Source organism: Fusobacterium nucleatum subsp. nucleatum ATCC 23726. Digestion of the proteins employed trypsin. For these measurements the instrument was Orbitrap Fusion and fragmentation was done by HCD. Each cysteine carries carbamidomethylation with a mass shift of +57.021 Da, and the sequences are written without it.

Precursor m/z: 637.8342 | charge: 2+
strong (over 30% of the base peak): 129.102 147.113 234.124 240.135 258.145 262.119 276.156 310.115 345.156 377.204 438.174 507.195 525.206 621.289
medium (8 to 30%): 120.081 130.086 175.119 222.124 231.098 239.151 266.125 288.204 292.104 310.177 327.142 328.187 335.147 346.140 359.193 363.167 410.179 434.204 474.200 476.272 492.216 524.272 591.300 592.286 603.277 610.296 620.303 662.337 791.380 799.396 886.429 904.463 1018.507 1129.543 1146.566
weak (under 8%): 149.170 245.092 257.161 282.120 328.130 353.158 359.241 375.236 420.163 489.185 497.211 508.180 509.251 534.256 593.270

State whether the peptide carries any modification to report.
None to report.

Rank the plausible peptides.
KQNLEADSIEK (very strong, 99%)

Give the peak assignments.
m/z 129.102: y1-H2O
m/z 130.086: y1-NH3
m/z 147.113: y1
m/z 239.151: b2-H2O
m/z 240.135: b2-NH3
m/z 257.161: b2
m/z 258.145: y2-H2O
m/z 276.156: y2
m/z 476.272: y4
m/z 591.300: y5
m/z 662.337: y6
m/z 791.380: y7
m/z 799.396: b7
m/z 886.429: b8
m/z 904.463: y8
m/z 1018.507: y9
m/z 1129.543: y10-NH3
m/z 1146.566: y10

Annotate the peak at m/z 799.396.
The identity of the m/z 799.396 peak is b7: the first 7 residues (KQNLEAD), charge 1+.